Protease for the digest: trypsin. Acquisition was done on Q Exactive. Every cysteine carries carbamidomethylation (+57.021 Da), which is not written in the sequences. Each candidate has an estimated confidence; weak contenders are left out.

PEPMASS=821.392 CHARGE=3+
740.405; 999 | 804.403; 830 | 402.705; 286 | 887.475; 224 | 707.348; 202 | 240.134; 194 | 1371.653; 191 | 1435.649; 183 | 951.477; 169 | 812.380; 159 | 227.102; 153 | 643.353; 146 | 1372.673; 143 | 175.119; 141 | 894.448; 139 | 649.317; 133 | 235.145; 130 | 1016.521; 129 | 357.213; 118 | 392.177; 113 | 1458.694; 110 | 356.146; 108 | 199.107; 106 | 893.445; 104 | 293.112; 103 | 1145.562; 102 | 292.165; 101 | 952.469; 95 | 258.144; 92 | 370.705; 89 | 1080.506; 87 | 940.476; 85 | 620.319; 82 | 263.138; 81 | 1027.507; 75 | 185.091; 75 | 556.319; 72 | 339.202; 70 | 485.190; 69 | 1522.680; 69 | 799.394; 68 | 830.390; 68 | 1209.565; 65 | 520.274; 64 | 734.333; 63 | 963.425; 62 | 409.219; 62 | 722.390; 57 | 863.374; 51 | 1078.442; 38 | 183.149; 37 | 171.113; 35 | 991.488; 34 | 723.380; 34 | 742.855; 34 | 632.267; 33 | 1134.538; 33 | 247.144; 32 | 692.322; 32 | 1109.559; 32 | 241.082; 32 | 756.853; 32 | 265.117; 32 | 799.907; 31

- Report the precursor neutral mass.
  Mass (neutral) 2461.154 Da, computed as (m/z − 1.00728) × 3.

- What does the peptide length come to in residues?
  It has 20 residues.

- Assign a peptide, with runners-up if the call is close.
  KEVYEYKSPEEEFPSGM[Oxidation]LQR
Est. probability: 0.99

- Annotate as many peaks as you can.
  175.12 [y1], 185.09 [internal-SP], 199.11 [internal-PE-CO], 227.10 [internal-PE], 235.15 [internal-VY-CO], 240.13 [b2-H2O], 258.14 [b2], 263.14 [internal-VY], 265.12 [internal-YE-CO], 292.17 [internal-YK], 293.11 [internal-YE], 339.20 [b3-H2O], 356.15 [internal-PEE], 357.21 [b3], 370.71 [y7-CH4SO(2+)], 402.71 [y7(2+)], 485.19 [internal-PEEE], 520.27 [b4], 556.32 [y5-CH4SO], 620.32 [y5], 643.35 [y6-CH4SO], 649.32 [b5], 707.35 [y6], 740.41 [y7-CH4SO], 804.40 [y7], 812.38 [b6], 887.48 [y8-CH4SO], 940.48 [b7], 951.48 [y8], 963.43 [y16-NH3(2+)], 1016.52 [y9-CH4SO], 1027.51 [b8], 1080.51 [y9], 1145.56 [y10-CH4SO], 1209.57 [y10], 1371.65 [y12-CH4SO], 1435.65 [y12], 1522.68 [y13]

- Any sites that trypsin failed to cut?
  Count: 2. Location: after K1 and K7.

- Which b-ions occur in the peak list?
  b2, b3, b4, b5, b6, b7 and b8.